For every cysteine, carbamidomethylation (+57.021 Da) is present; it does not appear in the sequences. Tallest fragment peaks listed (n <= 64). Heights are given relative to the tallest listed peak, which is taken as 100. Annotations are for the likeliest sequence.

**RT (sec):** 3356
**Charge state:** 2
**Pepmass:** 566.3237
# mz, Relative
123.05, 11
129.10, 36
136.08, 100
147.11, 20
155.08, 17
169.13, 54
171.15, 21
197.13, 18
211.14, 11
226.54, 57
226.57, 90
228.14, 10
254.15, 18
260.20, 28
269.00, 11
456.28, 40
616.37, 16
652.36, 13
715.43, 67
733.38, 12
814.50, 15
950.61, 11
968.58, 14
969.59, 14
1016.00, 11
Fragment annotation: 147.11 y1 +K, 260.20 y2 +L, 616.37 y5 +QID, 715.43 y6 +V, 814.50 y7 +V, 456.28 y8 2+ +P, 968.58 y9 +G, 129.10 y1-H2O, 155.08 internal-GP, 169.13 internal-PV-CO, 197.13 internal-PV, 228.14 internal-VQ, 254.15 internal-GPV, 652.36 internal-PVVQID, 136.08 imm(Y), 969.59 y9 isotope
Top hit: YGPVVQIDLK
Match probability: 0.99
PTMs: none; Calculated monoisotopic mass: 1130.6336 Da; Precursor error: -0.6 ppm; Bond coverage: 7 of 9; Measured neutral mass: 1130.633 Da; Stretches of unproven order: Q6-D8

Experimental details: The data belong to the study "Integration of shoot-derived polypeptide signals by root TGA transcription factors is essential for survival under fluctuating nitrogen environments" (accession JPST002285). Origin (species): Arabidopsis thaliana. Proteolytic enzyme: trypsin. How were the spectra acquired? On Orbitrap Exploris 480, using HCD.